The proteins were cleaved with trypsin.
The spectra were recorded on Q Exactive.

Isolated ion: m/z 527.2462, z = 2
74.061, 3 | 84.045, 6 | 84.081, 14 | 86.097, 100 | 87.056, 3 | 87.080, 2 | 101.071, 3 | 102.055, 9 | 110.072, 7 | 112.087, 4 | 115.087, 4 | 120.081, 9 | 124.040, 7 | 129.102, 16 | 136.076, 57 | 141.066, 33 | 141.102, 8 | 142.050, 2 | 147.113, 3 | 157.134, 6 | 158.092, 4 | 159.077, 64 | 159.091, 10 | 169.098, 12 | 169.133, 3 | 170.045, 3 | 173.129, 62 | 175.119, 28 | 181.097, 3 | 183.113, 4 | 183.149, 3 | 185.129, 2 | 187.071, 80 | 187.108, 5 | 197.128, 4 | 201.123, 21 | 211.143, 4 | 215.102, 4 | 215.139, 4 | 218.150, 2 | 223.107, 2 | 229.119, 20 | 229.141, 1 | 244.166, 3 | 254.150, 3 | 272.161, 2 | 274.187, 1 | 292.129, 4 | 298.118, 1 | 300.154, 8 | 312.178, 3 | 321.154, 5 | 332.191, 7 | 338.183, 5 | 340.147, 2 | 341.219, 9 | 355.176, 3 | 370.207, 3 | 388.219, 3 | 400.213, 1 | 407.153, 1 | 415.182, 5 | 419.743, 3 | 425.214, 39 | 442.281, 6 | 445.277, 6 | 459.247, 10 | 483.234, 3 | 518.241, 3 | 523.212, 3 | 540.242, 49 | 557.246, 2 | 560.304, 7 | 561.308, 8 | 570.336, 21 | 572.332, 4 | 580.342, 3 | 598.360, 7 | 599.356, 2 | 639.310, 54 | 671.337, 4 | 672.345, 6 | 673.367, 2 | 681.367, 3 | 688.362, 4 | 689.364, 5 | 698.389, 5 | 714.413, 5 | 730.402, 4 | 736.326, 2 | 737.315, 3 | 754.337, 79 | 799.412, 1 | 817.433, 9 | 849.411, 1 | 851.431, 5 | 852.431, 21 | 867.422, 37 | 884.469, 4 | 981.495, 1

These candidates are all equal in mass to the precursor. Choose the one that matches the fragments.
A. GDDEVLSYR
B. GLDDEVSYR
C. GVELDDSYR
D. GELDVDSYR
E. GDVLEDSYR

D fits best. b and y ions matched: 3 for A, 3 for B, 4 for C, 10 for D and 4 for E.

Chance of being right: 99%
Marked peaks:
mz,ion
84.045,immonium E-18
86.097,immonium L/I
102.055,immonium E
112.087,immonium R-17
136.076,immonium Y
158.092,y1-17
159.077,a2
175.119,y1
187.071,b2
187.108,DV-28 internal
215.102,DV internal
229.119,LD internal
272.161,a3
300.154,b3
321.154,y2-17
338.183,y2
415.182,b4
425.214,y3
518.241,parent-18(2+)
523.212,y4-17
540.242,y4
639.310,y5
736.326,y6-18
737.315,y6-17
754.337,y6
849.411,y7-18
867.422,y7
Probably co-isolated: SIYQDIGGAK (2+), giving y1 147.113, b2 201.123, y2 218.150, y4 332.191, y5 445.277, y6 560.304, y7 688.362, y8 851.431